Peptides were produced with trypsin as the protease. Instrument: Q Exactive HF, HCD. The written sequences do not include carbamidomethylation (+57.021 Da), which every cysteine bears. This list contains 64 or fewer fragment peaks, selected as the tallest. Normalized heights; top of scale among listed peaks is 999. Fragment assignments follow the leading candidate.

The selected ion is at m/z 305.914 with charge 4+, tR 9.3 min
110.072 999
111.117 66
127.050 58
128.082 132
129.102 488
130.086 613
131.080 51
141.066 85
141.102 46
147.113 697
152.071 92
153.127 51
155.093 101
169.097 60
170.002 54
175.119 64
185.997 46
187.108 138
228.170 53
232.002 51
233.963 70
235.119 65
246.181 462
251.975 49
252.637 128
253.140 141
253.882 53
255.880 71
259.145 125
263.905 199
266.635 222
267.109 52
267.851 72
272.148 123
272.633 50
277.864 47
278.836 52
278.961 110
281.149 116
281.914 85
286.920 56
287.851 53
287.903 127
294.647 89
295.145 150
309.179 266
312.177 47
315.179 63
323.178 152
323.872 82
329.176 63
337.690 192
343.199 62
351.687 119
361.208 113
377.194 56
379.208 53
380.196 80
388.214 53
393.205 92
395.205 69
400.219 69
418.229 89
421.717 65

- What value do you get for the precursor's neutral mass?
  The expression (m/z − 1.00728) × 4 evaluates to 1219.627 Da.

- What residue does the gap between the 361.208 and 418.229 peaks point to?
  A gap of 57.021 fits glycine (G), residue mass 57.021.

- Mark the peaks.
  110.072 (Imm-H); 147.113 (y1+); 130.086 (y1-NH3+); 129.102 (y1-H2O+); 246.181 (y2+); 266.635 (b4++); 323.178 (b5++); 351.687 (b6++); 361.208 (y3+); 393.205 (b7-H2O++); 418.229 (y4+); 400.219 (y4-H2O+); 395.205 (b3+); 421.717 (b8-H2O++); 343.199 (y3-H2O+); 377.194 (b3-H2O+); 228.170 (y2-H2O+); 267.109 (EH internal)

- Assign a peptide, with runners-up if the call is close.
  HKEHLGTGDVK 0.99

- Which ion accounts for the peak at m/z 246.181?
  mz=246.181; ion=y2+; description=the last 2 residues (VK), charge 1+

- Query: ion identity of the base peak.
  Ion Imm-H is the peak at m/z 110.072: the immonium ion of histidine.

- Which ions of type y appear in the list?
  y1, y2, y3 and y4.